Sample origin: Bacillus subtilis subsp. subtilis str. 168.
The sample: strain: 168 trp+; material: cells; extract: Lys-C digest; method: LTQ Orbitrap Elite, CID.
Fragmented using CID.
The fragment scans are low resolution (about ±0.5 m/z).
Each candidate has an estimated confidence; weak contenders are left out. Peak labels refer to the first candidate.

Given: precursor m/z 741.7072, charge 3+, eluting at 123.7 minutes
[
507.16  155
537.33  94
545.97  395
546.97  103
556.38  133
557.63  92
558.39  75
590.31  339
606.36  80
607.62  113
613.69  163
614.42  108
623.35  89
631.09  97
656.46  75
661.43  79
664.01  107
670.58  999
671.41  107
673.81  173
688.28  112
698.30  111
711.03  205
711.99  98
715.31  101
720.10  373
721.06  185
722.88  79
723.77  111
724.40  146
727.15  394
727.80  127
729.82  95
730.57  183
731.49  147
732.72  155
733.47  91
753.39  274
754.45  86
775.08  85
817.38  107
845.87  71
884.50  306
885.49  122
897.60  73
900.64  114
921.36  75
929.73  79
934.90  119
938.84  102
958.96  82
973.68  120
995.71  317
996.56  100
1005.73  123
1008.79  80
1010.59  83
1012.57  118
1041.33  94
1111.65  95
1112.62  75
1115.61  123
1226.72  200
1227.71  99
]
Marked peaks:
ion	m/z
b12++	670.58
b13-H2O++	727.15
y6+	590.31
b18++	995.71
y8+	884.50
y7+	753.39
b11+	1226.72
b10++	556.38
y18++	1005.73
y8+ 13C	885.49
b9+	1012.57
b14++	817.38
b11+ 13C	1227.71
b10+	1111.65
y19++	1041.33
b5-H2O+	537.33
y7+ 13C	754.45
b12-H2O++	661.43
b15++	845.87
Assignment: [+43.0058]-VAPPFRTAEVDIMYGEGISK
Confidence: 80%